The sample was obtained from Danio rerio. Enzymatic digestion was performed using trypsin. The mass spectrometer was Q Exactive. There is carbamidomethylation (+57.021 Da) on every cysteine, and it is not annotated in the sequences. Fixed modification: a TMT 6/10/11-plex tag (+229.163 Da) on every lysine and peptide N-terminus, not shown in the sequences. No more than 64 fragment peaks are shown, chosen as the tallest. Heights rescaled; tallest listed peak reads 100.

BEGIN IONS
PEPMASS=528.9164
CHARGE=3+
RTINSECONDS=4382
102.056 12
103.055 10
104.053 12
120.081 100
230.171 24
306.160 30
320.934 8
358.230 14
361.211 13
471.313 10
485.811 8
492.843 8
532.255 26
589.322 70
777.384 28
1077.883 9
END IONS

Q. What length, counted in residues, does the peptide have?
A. Length: 11 residues.

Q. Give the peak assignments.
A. 306.160: y2+, 532.255: y4+, 361.211: b1+, 589.322: b3+, 777.384: b5+, 102.056: imm. E, 104.053: imm. M, 120.081: imm. F, 230.171: cleaved tag

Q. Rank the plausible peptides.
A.
1) MLDMGFEPEMR (99%)

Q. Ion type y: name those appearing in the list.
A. y2 and y4.